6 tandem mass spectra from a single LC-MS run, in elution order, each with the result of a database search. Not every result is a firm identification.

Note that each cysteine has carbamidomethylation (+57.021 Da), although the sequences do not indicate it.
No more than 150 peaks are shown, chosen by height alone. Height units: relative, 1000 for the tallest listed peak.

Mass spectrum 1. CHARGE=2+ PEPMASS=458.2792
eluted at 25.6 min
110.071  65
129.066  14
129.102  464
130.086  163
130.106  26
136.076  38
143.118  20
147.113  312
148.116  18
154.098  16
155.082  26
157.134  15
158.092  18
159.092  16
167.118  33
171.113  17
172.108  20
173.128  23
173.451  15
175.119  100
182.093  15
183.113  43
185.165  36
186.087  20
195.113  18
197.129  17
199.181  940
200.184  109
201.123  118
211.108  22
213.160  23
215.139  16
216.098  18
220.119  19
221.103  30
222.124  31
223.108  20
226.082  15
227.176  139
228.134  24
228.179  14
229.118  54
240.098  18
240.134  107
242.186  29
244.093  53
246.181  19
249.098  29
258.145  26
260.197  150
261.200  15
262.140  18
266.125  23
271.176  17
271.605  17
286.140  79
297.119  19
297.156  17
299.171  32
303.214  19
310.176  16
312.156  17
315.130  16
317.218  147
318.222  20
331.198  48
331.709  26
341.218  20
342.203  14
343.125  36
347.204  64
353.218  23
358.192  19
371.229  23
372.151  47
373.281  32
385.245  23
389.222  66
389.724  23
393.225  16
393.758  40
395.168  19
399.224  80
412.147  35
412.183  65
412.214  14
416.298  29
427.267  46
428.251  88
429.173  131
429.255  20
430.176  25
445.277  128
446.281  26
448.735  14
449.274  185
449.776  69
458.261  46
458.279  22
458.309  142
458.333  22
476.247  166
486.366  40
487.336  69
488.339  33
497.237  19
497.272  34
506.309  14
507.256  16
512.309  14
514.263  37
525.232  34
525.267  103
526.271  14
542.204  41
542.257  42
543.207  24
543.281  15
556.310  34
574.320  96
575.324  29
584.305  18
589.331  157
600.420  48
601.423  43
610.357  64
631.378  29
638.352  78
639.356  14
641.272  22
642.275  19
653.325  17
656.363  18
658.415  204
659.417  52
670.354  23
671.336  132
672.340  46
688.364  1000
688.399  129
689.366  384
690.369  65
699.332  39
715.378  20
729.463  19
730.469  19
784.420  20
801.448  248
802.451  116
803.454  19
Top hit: EKGLVELK (80%) or other (20%)
Fragment assignments:
y1	147.11
y2	260.20
y6	658.42
y7++	393.76
b2	258.15
b4	428.25
b6	656.36
y1-H2O	129.10
y1-NH3	130.09
y2-H2O	242.19
y3-H2O	371.23
y7-NH3++	385.25
b2-H2O	240.13
b3-H2O	297.16
b6-H2O	638.35
precursor-H2O++	449.27
precursor++	458.28
y1-H2O isotope	130.11
y1 isotope	148.12
y2 isotope	261.20
b4 isotope	429.26
precursor-H2O++ isotope	449.78
b6-H2O isotope	639.36
y6 isotope	659.42
Likely interfering peptide: LINEQGLK, charge 2, m/z 457.77; its peaks: b2 227.18, y3 317.22, b3 341.22, y4 445.28, y5 574.32, y6 688.36, y7 801.45

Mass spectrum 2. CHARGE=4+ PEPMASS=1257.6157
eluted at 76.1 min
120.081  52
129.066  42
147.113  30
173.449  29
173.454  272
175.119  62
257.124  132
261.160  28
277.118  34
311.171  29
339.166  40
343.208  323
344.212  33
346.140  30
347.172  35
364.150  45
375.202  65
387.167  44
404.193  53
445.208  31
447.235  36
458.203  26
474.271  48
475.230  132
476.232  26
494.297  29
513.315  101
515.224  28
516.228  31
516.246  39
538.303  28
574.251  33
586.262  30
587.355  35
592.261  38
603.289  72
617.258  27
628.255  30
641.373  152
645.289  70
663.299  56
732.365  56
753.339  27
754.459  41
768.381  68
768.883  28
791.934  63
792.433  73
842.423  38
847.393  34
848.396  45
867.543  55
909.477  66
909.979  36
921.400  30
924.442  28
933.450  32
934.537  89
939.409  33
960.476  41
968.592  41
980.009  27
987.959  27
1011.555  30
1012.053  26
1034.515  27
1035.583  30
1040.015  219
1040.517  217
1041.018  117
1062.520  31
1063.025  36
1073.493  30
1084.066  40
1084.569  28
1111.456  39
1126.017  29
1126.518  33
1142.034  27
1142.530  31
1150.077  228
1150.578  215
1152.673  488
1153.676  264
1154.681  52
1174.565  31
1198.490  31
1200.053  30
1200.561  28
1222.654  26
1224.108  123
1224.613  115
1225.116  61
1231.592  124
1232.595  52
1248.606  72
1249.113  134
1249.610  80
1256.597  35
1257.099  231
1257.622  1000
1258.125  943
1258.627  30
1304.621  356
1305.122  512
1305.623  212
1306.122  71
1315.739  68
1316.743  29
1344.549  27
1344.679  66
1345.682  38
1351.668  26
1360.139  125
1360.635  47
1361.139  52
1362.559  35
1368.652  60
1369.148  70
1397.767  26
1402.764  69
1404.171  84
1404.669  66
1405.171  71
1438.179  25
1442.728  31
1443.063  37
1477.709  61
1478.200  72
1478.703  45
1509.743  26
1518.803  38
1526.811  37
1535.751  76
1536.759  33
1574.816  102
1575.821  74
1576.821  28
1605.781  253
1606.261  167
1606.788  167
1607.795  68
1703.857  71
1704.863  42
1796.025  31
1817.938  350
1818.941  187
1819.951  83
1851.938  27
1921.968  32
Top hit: unidentified

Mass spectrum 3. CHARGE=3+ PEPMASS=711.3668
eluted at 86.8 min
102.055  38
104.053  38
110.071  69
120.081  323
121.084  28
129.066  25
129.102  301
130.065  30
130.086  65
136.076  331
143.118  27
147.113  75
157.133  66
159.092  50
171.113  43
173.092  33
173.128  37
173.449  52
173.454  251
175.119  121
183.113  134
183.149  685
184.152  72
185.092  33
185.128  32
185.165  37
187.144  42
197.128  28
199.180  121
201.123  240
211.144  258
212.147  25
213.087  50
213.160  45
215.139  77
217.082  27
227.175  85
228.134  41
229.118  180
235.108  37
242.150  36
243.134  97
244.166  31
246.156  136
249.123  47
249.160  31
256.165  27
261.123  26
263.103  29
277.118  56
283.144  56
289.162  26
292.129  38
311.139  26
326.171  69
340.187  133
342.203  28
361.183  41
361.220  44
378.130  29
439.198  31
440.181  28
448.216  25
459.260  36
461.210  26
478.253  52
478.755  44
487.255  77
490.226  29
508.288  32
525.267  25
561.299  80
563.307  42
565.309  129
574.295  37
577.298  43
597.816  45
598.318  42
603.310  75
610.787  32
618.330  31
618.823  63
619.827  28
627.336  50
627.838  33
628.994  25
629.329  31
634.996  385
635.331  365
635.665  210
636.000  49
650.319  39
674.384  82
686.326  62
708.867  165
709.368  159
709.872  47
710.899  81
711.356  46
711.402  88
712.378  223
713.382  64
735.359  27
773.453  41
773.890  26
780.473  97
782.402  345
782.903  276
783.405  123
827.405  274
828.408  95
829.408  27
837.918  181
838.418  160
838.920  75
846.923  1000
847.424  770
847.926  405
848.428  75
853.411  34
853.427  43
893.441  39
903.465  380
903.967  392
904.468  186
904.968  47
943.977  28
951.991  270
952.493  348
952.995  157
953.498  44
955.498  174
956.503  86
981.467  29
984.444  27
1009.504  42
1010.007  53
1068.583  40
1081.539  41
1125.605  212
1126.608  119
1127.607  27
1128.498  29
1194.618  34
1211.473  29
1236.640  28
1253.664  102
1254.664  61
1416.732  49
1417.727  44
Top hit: unknown

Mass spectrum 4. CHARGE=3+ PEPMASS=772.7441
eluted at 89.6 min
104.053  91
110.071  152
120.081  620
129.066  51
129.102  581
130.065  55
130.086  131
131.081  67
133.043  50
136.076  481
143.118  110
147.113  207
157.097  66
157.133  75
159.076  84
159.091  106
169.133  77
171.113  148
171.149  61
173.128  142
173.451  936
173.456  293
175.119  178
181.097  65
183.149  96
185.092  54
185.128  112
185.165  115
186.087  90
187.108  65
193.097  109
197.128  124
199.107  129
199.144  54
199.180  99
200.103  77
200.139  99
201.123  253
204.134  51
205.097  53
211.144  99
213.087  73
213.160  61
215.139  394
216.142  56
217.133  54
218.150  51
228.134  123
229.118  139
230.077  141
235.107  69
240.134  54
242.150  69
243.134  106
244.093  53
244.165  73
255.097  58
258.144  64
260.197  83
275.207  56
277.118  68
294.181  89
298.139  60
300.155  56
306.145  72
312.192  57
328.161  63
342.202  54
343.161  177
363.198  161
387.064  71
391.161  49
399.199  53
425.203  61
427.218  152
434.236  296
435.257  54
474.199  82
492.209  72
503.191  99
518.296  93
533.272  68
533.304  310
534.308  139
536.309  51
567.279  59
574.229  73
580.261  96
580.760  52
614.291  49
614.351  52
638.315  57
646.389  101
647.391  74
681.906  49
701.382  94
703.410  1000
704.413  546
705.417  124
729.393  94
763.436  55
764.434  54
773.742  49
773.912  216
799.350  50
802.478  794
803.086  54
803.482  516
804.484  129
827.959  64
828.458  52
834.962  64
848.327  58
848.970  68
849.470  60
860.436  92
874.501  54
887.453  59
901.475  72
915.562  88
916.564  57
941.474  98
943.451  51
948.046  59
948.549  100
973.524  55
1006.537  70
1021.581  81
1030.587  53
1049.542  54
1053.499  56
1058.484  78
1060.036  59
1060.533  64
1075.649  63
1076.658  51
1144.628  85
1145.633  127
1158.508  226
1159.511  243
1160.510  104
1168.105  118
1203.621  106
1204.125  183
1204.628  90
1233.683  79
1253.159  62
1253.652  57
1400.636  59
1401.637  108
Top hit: EIPTIDGTACLNDIVGIVASTR as its M+1 isotope (90%)
Modified residues: only the fixed ones
Fragment assignments:
y1	175.12
y3	363.20
y4	434.24
y5	533.30
y6	646.39
y7	703.41
y8	802.48
y9	915.56
y10	1030.59
y11	1144.63
b2	243.13
b10	1058.48
b13	1400.64
b5-H2O	536.31
a2	215.14
a3	312.19
internal-VAS-H2O	240.13
internal-VAS	258.14
internal-LND	343.16
internal-PTID	427.22
internal-CLND	503.19
imm(C(cam))	133.04
a2 isotope	216.14
y5 isotope	534.31
y6 isotope	647.39
y7 isotope	704.41
y7 2nd isotope	705.42
y8 isotope	803.48
y8 2nd isotope	804.48
y9 isotope	916.56
y11 isotope	1145.63
b13 isotope	1401.64

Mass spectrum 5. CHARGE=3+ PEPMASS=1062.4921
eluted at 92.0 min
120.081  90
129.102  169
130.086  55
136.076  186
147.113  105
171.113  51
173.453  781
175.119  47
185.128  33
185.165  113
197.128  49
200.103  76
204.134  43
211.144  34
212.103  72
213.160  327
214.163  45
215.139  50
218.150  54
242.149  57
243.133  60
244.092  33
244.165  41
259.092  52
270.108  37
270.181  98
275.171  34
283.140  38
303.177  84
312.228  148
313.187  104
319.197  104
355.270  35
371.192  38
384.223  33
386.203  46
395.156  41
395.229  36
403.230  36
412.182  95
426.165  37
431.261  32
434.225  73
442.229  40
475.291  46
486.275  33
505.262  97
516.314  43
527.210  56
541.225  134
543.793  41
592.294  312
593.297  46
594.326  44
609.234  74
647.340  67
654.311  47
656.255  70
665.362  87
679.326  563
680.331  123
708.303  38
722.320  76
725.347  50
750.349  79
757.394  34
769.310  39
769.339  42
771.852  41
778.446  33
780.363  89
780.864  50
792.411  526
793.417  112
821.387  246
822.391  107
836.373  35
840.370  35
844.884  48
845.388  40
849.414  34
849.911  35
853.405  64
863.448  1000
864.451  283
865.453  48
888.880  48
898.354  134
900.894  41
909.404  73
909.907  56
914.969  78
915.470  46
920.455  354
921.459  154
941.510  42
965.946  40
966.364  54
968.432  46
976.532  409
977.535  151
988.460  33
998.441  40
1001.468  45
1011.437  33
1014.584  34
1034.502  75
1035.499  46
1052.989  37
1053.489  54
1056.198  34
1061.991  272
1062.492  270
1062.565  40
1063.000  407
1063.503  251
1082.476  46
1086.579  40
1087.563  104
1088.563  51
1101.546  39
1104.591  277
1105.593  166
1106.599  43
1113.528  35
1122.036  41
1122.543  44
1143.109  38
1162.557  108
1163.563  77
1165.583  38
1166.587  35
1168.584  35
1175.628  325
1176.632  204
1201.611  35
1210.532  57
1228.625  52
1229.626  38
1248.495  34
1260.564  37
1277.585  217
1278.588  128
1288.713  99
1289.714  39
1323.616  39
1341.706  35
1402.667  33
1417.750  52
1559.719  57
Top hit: GENGNTASFVSDMYGSGAVLSEAYIAYNIGK (40%) or other (60%)
Fragment assignments:
y1	147.11
y2	204.13
y4	431.26
y5	594.33
y6	665.36
y7	778.45
y8	941.51
y11	1228.63
y12	1341.71
y1-H2O	129.10
y1-NH3	130.09
precursor+++	1062.49
imm(F)	120.08
imm(Y)	136.08
y11 isotope	1229.63

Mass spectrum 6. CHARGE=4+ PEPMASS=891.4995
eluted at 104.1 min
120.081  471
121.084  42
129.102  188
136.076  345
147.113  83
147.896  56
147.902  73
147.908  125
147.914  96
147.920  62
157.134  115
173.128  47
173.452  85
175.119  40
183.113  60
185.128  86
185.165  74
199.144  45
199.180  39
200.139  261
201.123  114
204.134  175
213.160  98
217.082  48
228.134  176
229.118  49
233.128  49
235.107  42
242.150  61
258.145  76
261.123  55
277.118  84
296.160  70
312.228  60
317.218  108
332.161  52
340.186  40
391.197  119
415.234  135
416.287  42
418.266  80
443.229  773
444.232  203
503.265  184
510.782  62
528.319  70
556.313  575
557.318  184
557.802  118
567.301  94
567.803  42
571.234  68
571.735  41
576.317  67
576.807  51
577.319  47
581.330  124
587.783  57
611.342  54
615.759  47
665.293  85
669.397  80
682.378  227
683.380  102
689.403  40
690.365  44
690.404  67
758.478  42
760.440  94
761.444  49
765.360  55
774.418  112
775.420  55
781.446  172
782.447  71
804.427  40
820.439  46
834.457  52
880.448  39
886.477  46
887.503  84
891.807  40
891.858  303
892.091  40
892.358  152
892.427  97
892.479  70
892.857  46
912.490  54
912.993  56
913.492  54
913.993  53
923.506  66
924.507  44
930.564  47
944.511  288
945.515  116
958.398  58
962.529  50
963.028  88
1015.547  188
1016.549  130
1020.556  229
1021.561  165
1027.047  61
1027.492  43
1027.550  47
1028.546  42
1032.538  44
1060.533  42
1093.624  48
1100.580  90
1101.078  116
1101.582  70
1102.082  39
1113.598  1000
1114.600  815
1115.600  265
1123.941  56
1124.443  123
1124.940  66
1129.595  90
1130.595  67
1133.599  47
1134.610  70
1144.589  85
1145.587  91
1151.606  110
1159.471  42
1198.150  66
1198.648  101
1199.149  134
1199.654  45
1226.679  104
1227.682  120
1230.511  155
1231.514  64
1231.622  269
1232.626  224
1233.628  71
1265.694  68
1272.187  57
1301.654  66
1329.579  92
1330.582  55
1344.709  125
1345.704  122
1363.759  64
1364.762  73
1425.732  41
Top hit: not identified
Seems to contain ions of: NLYGTDMYGSGAVLSEAYVTYTLGK, charge 3, m/z 891.76; its peaks: y1 147.11, y2 204.13, b2 228.13, y3 317.22, b3 391.20, y4 418.27, y5 581.33, y6 682.38, y7 781.45, y8 944.51, b8 958.40, y9 1015.55, y10 1144.59, b11 1159.47, b12 1230.51, y11 1231.62, b13 1329.58, y12 1344.71

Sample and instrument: Species in the dataset: Sulfurospirillum multivorans and Sulfurospirillum cavolei NBRC 109482. Conditions of this sample: material: cells; extract: crude extract, short SDS gel cleanup. For digestion, trypsin was used. Run on Orbitrap Fusion, fragmented with HCD.